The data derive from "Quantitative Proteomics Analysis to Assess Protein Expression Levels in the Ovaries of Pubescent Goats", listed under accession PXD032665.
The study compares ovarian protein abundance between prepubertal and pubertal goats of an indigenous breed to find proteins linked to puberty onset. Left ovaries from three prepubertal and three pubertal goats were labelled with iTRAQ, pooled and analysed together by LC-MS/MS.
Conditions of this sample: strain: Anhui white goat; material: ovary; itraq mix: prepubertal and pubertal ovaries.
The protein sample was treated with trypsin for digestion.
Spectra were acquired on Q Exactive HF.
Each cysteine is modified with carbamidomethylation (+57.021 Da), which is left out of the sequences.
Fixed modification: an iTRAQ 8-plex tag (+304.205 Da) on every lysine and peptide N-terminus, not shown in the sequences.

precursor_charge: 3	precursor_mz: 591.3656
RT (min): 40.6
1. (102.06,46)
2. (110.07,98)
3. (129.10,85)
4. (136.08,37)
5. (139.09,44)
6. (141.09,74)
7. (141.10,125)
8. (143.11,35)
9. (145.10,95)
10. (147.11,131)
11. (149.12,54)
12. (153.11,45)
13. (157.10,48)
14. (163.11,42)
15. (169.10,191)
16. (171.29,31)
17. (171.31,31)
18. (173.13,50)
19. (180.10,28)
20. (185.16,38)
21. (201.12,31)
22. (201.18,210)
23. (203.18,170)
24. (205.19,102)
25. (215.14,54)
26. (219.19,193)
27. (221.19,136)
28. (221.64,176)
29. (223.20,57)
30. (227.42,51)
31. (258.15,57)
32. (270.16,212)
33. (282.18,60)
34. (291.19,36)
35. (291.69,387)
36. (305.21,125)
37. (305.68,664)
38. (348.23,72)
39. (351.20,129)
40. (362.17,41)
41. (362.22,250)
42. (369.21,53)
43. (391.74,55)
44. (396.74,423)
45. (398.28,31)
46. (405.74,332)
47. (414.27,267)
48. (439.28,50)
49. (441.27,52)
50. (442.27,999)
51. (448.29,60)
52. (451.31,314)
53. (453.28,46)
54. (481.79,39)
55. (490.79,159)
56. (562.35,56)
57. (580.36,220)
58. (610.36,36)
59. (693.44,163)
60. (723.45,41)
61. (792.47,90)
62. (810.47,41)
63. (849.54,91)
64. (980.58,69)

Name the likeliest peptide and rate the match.
* HPALSIGVLEK (almost certain, 99%)

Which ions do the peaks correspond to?
442.27 = b1, 305.68 = b3^2, 396.74 = b5-H2O^2, 405.74 = b5^2, 451.31 = y1, 414.27 = a1, 362.22 = b4^2, 580.36 = y2, 270.16 = b2^2, 169.10 = int PA, 221.64 = b1^2, 693.44 = y3, 490.79 = b7^2, 305.21 = tag ion, 141.10 = int PA-CO, 110.07 = immonium H, 849.54 = y5, 792.47 = b5-H2O, 129.10 = int GV-CO, 980.58 = b7, 282.18 = int PAL, 258.15 = int SIG, 562.35 = y2-H2O, 369.21 = int PALS, 173.13 = int LS-CO, 157.10 = int GV, 102.06 = immonium E, 453.28 = b6-H2O^2, 723.45 = b4, 810.47 = b5, 481.79 = b7-H2O^2, 610.36 = b3, 201.12 = int LS